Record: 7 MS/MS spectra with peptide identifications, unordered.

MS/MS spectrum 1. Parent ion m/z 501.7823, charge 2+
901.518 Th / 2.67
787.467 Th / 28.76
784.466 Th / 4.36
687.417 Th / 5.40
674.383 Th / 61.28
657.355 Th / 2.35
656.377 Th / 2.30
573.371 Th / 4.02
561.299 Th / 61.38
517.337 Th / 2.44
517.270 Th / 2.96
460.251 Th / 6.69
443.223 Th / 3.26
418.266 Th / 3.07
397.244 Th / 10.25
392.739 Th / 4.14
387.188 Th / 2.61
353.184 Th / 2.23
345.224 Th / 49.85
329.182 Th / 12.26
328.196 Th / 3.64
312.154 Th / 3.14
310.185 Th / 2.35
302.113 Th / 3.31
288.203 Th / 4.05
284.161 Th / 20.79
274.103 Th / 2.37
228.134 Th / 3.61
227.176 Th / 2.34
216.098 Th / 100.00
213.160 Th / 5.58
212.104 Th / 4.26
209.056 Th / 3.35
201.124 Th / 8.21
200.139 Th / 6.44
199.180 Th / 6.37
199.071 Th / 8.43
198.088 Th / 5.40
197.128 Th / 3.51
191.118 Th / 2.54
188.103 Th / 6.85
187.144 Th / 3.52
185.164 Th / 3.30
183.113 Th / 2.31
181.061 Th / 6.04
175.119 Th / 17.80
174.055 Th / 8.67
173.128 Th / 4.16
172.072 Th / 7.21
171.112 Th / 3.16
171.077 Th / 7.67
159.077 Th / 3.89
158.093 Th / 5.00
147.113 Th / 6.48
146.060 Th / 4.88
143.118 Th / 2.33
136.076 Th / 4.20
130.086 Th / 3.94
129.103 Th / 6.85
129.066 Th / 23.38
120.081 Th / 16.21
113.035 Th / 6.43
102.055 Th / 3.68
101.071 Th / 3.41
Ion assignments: y1+ +R (175.119), y2+ +L (288.203), y3+ +G (345.224), y4+ +D (460.251), y5+ +T (561.299), y6+ +I (674.383), y7+ +I (787.467), y8+ +N (901.518), b2+ +TN (216.098), b3+ +I (329.182), y1-NH3+ (158.093), y3-NH3+ (328.196), y4-NH3+ (443.223), y6-H2O+ (656.377), y6-NH3+ (657.355), b2-H2O+ (198.088), b2-NH3+ (199.071), b3-NH3+ (312.154), a2+ (188.103), int. GL-CO (143.118), int. GL (171.112), int. II-CO (199.180), int. NI-CO (200.139), int. II (227.176), int. NI (228.134), int. TDG (274.103), int. ITDG (387.188)
Sequences that fit:
* TNIITDGLR, 0.99
Elemental formula: C42H75N13O15
Matched intensity: 65%
Species: Drosophila melanogaster
Precursor neutral mass: 1001.550 Da
Stretches of unproven order: none

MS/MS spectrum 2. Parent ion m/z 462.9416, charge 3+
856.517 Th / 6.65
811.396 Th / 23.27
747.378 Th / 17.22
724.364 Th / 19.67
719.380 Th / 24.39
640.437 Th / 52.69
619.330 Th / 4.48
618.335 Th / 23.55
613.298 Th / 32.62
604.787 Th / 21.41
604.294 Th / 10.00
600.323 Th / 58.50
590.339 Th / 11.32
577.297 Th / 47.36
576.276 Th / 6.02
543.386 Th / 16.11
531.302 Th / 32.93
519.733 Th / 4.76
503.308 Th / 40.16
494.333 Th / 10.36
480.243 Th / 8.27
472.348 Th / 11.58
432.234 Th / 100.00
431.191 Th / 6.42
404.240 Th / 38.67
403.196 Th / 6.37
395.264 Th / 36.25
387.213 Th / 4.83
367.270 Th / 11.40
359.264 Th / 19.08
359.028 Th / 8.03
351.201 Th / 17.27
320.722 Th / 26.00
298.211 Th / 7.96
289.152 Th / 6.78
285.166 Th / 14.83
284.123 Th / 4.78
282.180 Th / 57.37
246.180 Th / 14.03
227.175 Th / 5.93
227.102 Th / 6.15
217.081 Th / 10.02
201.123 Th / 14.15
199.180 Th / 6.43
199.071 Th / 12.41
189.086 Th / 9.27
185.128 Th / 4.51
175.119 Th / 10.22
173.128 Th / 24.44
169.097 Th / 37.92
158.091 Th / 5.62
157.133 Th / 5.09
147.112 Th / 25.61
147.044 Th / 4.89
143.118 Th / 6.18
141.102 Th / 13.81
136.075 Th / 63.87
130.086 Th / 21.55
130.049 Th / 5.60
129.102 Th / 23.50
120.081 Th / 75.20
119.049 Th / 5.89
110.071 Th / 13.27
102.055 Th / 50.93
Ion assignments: y1+ +K (147.112), y2+ +V (246.180), y3+ +L (359.264), y4+ +I (472.348), y5+ +A (543.386), y6+ +P (640.437), y6++ (320.722), y8+ +SE (856.517), b3+ +RGA (285.166), b4+ +F (432.234), b5+ +V (531.302), b6+ +S (618.335), b7+ +E (747.378), y1-H2O+ (129.102), y1-NH3+ (130.086), b6-H2O+ (600.323), a4+ (404.240), a5+ (503.308), a6+ (590.339), a7+ (719.380), int. PAI (282.180), int. AIL (298.211), int. PAIL (395.264), int. PAILV (494.333), immonium E (102.055), immonium F (120.081)
Sequences that fit:
* RGAFVSEPAILVK, 0.99
Elemental formula: C64H107N17O17
Matched intensity: 62%
Precursor neutral mass: 1385.803 Da
Stretches of unproven order: R1-A3

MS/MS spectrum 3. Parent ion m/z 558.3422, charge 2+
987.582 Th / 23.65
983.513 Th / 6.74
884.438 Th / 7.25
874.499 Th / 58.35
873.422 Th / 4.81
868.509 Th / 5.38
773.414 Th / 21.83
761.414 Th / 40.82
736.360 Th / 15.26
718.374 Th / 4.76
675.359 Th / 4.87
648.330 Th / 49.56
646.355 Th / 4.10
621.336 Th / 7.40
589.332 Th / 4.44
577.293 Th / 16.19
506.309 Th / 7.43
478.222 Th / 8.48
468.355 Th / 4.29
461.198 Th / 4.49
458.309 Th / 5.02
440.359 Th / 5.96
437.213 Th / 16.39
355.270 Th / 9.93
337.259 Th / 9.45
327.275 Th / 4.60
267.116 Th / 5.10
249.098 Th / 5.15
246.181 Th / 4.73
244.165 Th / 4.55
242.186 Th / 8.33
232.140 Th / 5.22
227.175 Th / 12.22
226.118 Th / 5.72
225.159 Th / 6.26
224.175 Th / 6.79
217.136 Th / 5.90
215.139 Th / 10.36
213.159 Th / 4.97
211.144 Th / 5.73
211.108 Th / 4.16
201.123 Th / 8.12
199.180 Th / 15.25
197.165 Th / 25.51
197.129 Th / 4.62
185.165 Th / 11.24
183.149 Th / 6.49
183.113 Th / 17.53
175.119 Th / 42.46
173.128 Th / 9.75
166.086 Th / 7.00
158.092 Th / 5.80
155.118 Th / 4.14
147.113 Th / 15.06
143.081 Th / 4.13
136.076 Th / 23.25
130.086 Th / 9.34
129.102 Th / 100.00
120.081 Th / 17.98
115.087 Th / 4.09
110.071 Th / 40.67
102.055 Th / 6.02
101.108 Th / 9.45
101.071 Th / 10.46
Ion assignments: y1+ +R (175.119), y4+ +TSD (478.222), y5+ +V (577.293), y6+ +A (648.330), y7+ +I (761.414), y8+ +L (874.499), y9+ +L (987.582), b2+ +KL (242.186), b3+ +L (355.270), b4+ +I (468.355), y1-NH3+ (158.092), y4-NH3+ (461.198), b2-H2O+ (224.175), b2-NH3+ (225.159), b3-H2O+ (337.259), a1+ (101.108), a3+ (327.275), a4+ (440.359)
Sequences that fit:
* KLLIAVTSDR, 0.99
Elemental formula: C49H90N14O15
Matched intensity: 37%
Species: Drosophila melanogaster
Precursor neutral mass: 1114.670 Da
Stretches of unproven order: T7-D9

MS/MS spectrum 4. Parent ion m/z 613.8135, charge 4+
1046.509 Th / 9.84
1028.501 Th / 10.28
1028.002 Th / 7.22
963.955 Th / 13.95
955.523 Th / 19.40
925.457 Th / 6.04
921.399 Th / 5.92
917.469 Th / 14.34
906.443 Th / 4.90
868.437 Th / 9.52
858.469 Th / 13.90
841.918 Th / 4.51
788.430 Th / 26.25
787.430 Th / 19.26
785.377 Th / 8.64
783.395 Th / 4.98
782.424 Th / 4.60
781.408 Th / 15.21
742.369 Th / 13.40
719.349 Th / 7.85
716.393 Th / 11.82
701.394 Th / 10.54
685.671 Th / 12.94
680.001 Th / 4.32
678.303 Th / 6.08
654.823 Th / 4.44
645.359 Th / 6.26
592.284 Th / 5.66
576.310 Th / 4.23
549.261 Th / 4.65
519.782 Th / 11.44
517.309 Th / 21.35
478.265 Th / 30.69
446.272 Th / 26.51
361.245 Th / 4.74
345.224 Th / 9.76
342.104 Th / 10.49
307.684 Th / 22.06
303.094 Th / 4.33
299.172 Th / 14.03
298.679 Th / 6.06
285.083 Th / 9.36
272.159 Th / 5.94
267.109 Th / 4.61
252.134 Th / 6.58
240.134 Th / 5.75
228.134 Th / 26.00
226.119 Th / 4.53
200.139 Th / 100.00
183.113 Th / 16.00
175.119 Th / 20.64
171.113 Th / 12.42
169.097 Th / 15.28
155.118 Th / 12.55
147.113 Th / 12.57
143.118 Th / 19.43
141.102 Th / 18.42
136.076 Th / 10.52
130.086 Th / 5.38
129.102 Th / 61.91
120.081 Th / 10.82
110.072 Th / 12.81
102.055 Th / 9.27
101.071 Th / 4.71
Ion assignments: y1+ +R (175.119), y3+ +GI (345.224), y4+ +T (446.272), y5+ +A (517.309), y6++ +P (307.684), y7+ +S (701.394), y8+ +S (788.430), y9+ +E (917.469), y10+ +E (1046.509), y11++ +H (592.284), y14++ +KEE (785.377), y15++ +I (841.918), y16++ +E (906.443), y17++ +D (963.955), y18++ +K (1028.002), y18+++ (685.671), y20+++ +AV (742.369), b2+ +NI (228.134), b3+ +A (299.172), y6-H2O++ (298.679), y10-H2O+ (1028.501), a2+ (200.139), int. PA-CO (141.102), int. AV-CO (143.118), int. PA (169.097), int. AV (171.113), int. EH (267.109), int. TGI (272.159), immonium E (102.055), immonium H (110.072)
Sequences that fit:
* NIAVKDEIKEEHEESSPATGIR, 0.99
Elemental formula: C103H170N30O39
Matched intensity: 57%
Species: Drosophila melanogaster
Precursor neutral mass: 2451.225 Da
Stretches of unproven order: N1-I2, K9-E11, G20-I21

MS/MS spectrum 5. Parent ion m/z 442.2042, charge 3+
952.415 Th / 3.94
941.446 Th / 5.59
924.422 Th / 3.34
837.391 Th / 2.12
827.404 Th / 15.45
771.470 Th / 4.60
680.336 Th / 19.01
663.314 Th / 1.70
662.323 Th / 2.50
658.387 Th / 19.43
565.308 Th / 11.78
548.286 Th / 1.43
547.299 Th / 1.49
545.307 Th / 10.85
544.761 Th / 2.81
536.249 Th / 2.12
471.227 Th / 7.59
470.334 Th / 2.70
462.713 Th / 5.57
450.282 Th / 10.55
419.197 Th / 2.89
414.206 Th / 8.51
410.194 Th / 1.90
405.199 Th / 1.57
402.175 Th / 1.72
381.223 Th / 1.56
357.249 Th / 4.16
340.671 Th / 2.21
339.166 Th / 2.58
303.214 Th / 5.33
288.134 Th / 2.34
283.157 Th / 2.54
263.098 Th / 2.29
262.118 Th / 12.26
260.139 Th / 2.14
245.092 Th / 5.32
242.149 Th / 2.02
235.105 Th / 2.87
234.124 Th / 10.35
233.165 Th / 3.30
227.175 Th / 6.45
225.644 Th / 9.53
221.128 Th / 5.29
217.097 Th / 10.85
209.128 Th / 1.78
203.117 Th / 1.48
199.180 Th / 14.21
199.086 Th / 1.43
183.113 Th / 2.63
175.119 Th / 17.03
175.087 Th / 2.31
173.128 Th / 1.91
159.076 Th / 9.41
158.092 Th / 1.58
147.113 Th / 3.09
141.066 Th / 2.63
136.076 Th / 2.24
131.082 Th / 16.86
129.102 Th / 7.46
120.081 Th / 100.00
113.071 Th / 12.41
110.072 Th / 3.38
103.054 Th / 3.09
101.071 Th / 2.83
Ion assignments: y1+ +R (175.119), y4+ +NLY (565.308), y4++ (283.157), y5+ +D (680.336), y5++ (340.671), y6++ +E (405.199), y7++ +D (462.713), y1-NH3+ (158.092), y4-H2O+ (547.299), y4-NH3+ (548.286), y5-H2O+ (662.323), y5-NH3+ (663.314), immonium Y (136.076)
Sequences that fit:
* (+42.01)-MRADEDNLYR, 0.99
Elemental formula: C54H85N17O20S
Matched intensity: 16%
Species: Drosophila melanogaster
Precursor neutral mass: 1323.591 Da
Stretches of unproven order: M1-A3, N7-Y9

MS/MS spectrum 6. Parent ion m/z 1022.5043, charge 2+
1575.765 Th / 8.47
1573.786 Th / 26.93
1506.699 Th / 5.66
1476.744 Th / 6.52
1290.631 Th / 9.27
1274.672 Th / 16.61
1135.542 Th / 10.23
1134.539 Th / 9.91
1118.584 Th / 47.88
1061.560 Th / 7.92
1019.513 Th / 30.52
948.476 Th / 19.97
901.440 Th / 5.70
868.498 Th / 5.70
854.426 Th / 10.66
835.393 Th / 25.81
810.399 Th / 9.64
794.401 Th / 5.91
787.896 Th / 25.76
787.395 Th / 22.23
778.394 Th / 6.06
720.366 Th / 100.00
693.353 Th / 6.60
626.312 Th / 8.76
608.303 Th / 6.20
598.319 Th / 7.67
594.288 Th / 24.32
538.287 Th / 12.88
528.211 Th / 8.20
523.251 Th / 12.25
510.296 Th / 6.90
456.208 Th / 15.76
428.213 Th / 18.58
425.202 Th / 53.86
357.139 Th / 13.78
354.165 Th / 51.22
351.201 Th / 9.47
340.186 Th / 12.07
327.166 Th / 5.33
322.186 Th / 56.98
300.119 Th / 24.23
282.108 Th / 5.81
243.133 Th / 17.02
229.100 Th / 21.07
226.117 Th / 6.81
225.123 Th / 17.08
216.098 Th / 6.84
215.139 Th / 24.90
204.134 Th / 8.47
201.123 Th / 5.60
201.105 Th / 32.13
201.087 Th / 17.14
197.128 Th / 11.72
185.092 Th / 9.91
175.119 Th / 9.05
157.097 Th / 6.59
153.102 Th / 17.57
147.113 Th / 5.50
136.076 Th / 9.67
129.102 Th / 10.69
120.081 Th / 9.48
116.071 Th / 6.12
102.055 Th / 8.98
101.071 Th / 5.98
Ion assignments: y1+ +R (175.119), y2+ +F (322.186), y6+ (720.366), y7+ +D (835.393), y8+ +I (948.476), y9+ +L (1061.560), y10+ +G (1118.584), y12+ +GV (1274.672), y15+ +PSD (1573.786), y15++ (787.395), y17++ +PM (901.440), b2+ +EI (243.133), b3+ +P (340.186), y15-H2O++ (778.394), b2-H2O+ (225.123), a1+ (102.055), a2+ (215.139), int. GV-CO (129.102), int. GV (157.097), int. PS (185.092), int. PV (197.128), int. PM-CO (201.105), int. PM (229.100), int. PSD-H2O (282.108), int. PSD (300.119), int. PSDG (357.139), int. PSDGV (456.208), int. PMPSD (528.211), immonium F (120.081), y15++ isotope (787.896)
Sequences that fit:
* EIPMPSDGVGLIDPVSDFR, 0.99
Elemental formula: C90H142N22O30S
Matched intensity: 59%
Species: Drosophila melanogaster
Precursor neutral mass: 2042.994 Da
Stretches of unproven order: E1-I2, P5-D7, G8-V9, P14-D17

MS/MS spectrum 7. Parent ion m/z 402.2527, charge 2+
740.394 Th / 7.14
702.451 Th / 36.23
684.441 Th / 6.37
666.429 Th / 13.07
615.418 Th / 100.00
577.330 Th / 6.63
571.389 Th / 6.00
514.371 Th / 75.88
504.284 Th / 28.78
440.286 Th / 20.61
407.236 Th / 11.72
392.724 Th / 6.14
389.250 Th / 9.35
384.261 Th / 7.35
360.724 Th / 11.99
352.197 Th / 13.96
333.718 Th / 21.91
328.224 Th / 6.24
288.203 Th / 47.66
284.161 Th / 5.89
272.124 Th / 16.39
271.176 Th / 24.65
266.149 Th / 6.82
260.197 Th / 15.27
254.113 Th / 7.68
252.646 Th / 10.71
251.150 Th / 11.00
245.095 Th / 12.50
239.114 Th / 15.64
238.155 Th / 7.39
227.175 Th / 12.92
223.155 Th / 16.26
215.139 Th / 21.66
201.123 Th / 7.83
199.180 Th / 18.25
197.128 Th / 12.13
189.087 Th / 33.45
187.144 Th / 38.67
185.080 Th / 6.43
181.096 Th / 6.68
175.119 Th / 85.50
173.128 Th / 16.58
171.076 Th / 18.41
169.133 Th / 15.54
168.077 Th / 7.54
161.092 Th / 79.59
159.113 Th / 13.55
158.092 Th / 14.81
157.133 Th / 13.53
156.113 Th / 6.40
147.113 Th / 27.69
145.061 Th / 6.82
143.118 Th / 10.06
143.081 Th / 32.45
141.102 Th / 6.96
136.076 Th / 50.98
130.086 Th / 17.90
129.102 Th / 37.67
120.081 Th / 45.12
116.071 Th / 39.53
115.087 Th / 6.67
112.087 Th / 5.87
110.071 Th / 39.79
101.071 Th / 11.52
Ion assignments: y1+ +R (175.119), y2+ +L (288.203), y4+ +LI (514.371), y5+ +T (615.418), y6+ +S (702.451), b2+ +TS (189.087), y1-NH3+ (158.092), y2-NH3+ (271.176), y3-NH3+ (384.261), y6-H2O+ (684.441), b2-H2O+ (171.076), b3-H2O+ (272.124), a2+ (161.092), int. TL-CO (187.144), int. TL-H2O (197.128), int. LI-CO (199.180), int. TL (215.139), int. LI (227.175), int. TLI (328.224), immonium R-NH3 (112.087)
Sequences that fit:
* TSTLILR, 0.85
Elemental formula: C35H66N10O11
Matched intensity: 49%
Precursor neutral mass: 802.491 Da
Stretches of unproven order: none

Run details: This sample is of Drosophila melanogaster origin. The proteins underwent trypsin digestion. Fragmentation by HCD; spectra measured on Q Exactive.